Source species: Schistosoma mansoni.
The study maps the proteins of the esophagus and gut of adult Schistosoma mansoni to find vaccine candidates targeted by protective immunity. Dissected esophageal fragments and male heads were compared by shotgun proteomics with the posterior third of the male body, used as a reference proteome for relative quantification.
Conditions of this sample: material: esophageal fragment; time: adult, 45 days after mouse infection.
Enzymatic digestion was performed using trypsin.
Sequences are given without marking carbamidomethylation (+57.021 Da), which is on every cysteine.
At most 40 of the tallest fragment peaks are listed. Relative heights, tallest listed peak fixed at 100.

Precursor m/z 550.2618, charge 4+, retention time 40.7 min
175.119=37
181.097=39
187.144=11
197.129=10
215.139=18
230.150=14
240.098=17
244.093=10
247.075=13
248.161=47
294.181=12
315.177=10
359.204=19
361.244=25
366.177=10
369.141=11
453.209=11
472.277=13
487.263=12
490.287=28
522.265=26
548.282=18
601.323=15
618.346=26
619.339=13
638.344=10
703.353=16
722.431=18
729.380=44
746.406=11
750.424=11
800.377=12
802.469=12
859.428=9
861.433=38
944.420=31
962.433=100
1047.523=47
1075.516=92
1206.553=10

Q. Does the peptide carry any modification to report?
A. No.

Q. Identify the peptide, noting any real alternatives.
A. LDHSIHDSGLMMDQQEITK
Probability: 0.99

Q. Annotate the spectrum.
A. 187.144 IT-28 internal; 197.129 IT-18 internal; 215.139 IT internal; 230.150 y2-18; 244.093 DQ internal; 247.075 MD internal; 248.161 y2; 361.244 y3; 366.177 b3; 453.209 b4; 472.277 y4-18; 490.287 y4; 548.282 b5-18; 601.323 y5-17; 618.346 y5; 703.353 b6; 729.380 y6-17; 746.406 y6; 861.433 y7; 944.420 b9-18; 962.433 b9; 1047.523 a10; 1075.516 b10; 1206.553 b11

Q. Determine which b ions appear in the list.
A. b3, b4, b6, b9, b10 and b11.

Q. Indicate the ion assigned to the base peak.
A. The signal at m/z 962.433 is annotated b9: the first 9 residues (LDHSIHDSG), charge 1+.